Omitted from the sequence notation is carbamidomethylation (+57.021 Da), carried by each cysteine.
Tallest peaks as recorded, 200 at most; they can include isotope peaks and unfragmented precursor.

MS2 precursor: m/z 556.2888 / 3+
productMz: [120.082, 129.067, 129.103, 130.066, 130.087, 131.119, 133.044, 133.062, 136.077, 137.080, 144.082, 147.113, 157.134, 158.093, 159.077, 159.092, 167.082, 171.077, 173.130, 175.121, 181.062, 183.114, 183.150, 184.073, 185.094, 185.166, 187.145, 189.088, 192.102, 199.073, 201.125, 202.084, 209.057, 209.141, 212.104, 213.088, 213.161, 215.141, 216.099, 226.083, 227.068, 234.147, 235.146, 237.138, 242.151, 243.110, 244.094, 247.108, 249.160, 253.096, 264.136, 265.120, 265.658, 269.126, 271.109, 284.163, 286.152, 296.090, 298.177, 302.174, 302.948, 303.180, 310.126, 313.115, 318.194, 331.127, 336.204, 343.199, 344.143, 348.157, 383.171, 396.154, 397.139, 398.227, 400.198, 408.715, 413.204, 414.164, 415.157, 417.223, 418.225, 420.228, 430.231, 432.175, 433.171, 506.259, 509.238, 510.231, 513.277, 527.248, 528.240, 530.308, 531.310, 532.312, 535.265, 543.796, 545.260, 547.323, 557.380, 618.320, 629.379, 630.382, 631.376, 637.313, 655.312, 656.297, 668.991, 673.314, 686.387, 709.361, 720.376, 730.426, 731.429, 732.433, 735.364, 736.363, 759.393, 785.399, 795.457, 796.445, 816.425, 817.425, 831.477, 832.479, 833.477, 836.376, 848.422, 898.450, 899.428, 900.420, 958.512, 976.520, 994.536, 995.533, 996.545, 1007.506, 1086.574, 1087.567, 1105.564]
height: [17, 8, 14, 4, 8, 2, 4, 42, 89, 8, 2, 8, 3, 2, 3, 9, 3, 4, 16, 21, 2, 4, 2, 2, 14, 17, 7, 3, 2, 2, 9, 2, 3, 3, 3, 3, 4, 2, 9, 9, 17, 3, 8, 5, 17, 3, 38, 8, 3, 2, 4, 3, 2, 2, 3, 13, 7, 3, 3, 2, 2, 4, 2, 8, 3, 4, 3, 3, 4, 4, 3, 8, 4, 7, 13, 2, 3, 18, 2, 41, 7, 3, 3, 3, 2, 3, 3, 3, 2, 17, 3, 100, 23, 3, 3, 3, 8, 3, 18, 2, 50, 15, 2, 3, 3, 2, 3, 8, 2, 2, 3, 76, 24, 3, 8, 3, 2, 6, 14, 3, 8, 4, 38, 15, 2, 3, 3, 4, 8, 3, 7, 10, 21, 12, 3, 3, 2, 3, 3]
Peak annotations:
* 175.121 = y1 +R
* 303.180 = y2 +Q
* 417.223 = y3 +N
* 530.308 = y4 +I
* 265.658 = y4²⁺
* 629.379 = y5 +V
* 730.426 = y6 +T
* 831.477 = y7 +T
* 994.536 = y8 +Y
* 244.094 = b2 +DQ
* 331.127 = b3 +S
* 432.175 = b4 +T
* 545.260 = b5 +L
* 673.314 = b6 +Q
* 836.376 = b7 +Y
* 158.093 = y1-NH3
* 286.152 = y2-NH3
* 400.198 = y3-NH3
* 513.277 = y4-NH3
* 976.520 = y8-H2O
* 1105.564 = y9-NH3
* 226.083 = b2-H2O
* 227.068 = b2-NH3
* 313.115 = b3-H2O
* 414.164 = b4-H2O
* 527.248 = b5-H2O
* 528.240 = b5-NH3
* 655.312 = b6-H2O
* 656.297 = b6-NH3
* 216.099 = a2
* 171.077 = internal-ST-H2O
* 173.130 = internal-TV-CO
* 183.114 = internal-TV-H2O
* 185.166 = internal-VI-CO
* 187.145 = internal-TL-CO
* 189.088 = internal-ST
* 201.125 = internal-TV
* 213.161 = internal-VI
* 215.141 = internal-TL
* 242.151 = internal-LQ
* 243.110 = internal-NQ
* 247.108 = internal-YT-H2O
* 265.120 = internal-YT
* 284.163 = internal-STL-H2O
* 302.174 = internal-STL
* 343.199 = internal-TLQ
* 430.231 = internal-QSTL
* 136.077 = immonium Y
* 137.080 = immonium Y iso1
* 418.225 = y3 iso1
* 531.310 = y4 iso1
* 532.312 = y4 iso2
* 630.382 = y5 iso1
* 731.429 = y6 iso1
* 732.433 = y6 iso2
* 832.479 = y7 iso1
* 833.477 = y7 iso2
* 995.533 = y8 iso1
* 996.545 = y8 iso2
Best match: DQSTLQYTTVINQR
Confidence in the match: near certain
Other possibilities: none
Mods: none
Precursor mass error: +7.4 ppm
Explained intensity: 69%
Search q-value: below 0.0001
Observed mass: 1665.845 Da
Residues whose order the peaks leave open: D1-Q2

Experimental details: Sample organism: Arabidopsis thaliana. Conditions of this sample: strain: Col-0; genotype: wild type; material: seedlings (cotyledons); treatment: lincomycin; time: 6 days after sowing; extract: soluble protein fraction. Cleavage enzyme: trypsin. Spectrometer: Q Exactive.